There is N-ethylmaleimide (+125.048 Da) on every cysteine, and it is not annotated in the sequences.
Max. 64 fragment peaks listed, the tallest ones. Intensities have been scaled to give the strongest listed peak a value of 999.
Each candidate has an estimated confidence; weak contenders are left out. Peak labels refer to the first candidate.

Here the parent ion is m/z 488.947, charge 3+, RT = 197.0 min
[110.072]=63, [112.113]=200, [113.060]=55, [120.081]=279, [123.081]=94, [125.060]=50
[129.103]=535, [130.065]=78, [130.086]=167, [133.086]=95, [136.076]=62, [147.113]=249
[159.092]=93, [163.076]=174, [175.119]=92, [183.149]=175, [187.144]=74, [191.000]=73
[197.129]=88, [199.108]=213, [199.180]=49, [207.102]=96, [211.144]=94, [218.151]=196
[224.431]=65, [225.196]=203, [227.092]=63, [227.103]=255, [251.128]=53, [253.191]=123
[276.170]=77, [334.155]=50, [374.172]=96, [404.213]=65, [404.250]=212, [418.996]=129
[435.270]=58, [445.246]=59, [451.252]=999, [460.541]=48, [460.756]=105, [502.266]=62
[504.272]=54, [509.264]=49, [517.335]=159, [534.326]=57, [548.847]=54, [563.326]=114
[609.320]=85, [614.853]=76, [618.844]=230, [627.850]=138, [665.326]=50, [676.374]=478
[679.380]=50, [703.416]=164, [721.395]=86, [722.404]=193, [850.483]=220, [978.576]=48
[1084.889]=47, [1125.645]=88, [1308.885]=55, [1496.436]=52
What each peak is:
147.113 → y1
218.151 → y2
404.250 → y4
517.335 → y5
703.416 → y6
850.483 → y7
978.576 → y8
1125.645 → y9
563.326 → y9^2
627.850 → y10^2
676.374 → y11^2
451.252 → y11^3
211.144 → b2
129.103 → y1-H2O
130.086 → y1-NH3
618.844 → y10-H2O^2
183.149 → a2
374.172 → internal PEF
502.266 → internal PEFK
609.320 → internal FKFW
120.081 → F immonium
159.092 → W immonium
Top candidate: LPEFKFWLSVAK
Match confidence: 0.99
Mods: none | Chemical formula: C74H109N15O16 | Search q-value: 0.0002 | Protein match: Uncharacterized protein, isoform C (Rer1, A0A140SRF8) | Protein positions: 116-127 | Residues whose order the peaks leave open: S9-V10

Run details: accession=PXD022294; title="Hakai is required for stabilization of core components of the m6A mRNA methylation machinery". Organism(s): Drosophila melanogaster. The sample: strain: S2R+; material: cells; genotype: control knockdown (lacZ dsRNA). The digestion used trypsin. Spectra were recorded on Q Exactive Plus using HCD fragmentation.